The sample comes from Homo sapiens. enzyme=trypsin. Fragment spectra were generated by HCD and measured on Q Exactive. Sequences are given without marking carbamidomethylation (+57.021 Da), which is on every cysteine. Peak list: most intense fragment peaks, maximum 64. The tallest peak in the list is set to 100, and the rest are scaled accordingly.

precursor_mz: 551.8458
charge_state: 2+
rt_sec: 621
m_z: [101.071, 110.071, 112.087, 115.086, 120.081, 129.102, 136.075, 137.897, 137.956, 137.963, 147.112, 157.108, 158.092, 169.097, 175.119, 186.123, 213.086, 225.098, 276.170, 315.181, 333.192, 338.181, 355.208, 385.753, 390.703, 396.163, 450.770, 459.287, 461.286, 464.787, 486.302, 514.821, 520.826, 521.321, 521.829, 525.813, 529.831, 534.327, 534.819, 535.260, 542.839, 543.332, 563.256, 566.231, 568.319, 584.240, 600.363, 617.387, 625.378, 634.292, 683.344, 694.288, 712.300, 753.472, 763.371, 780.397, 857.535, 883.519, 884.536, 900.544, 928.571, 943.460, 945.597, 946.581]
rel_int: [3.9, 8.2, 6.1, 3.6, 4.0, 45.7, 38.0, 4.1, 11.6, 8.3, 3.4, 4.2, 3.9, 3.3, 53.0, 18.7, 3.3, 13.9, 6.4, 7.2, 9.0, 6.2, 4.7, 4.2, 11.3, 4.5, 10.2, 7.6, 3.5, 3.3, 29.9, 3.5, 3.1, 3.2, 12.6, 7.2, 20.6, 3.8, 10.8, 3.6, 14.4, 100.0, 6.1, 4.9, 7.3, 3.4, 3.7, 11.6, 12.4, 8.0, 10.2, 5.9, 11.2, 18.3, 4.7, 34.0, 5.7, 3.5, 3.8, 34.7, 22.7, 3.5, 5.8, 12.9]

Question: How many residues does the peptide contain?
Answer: It has 9 residues.

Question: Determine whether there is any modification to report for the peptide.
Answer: The answer is no.

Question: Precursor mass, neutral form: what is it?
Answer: It is 1101.677 Da, since (m/z − 1.00728) × 2 gives that value.

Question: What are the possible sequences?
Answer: GKFKRPTLR
Confidence in the match: 99%

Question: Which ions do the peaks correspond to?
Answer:
- 543.332: precursor-NH3(2+)
- 175.119: y1
- 900.544: y7-NH3
- 486.302: y4
- 928.571: b8
- 186.123: b2
- 753.472: y6-NH3
- 542.839: precursor-H2O(2+)
- 625.378: y5-NH3
- 617.387: b5
- 450.770: y7-NH3(2+)
- 333.192: b3
- 459.287: y7(2+)
- 315.181: b3-H2O
- 276.170: internal KF
- 112.087: Imm-R-NH3
- 355.208: internal RPT
- 385.753: y6(2+)
- 157.108: y1-H2O
- 120.081: Imm-F
- 158.092: y1-NH3
- 600.363: b5-NH3
- 514.821: y8-NH3(2+)
- 461.286: b4
- 464.787: b8(2+)
- 169.097: b2-NH3